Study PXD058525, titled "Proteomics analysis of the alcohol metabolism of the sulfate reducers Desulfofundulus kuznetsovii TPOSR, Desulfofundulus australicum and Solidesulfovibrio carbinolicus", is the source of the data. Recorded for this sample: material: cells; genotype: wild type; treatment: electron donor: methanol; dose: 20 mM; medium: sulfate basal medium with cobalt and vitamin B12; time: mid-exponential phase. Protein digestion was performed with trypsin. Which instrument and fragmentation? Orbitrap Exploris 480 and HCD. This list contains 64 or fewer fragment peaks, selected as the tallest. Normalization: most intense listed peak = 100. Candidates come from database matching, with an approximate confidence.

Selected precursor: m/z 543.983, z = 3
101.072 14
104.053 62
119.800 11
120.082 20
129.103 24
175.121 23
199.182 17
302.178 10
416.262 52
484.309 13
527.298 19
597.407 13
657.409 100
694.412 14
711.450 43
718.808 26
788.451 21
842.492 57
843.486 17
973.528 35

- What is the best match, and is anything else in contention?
  KIEILNMMLQGALR
Assignment confidence: near certain
Alternatives: n/a

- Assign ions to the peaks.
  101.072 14 imm(Q)
104.053 62 imm(M)
119.800 11 none
120.082 20 none
129.103 24 none
175.121 23 y1
199.182 17 none
302.178 10 none
416.262 52 y4
484.309 13 b4
527.298 19 y5-NH3
597.407 13 b5
657.409 100 y6
694.412 14 b6-NH3
711.450 43 b6
718.808 26 none
788.451 21 y7
842.492 57 b7
843.486 17 none
973.528 35 b8

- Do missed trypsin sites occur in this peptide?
  1 in total, after K1.

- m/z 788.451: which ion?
  Identity of m/z 788.451: y7 - the last 7 residues (MLQGALR), charge 1+.

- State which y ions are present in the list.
  y1, y4, y6 and y7.

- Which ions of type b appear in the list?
  b4, b5, b6, b7 and b8.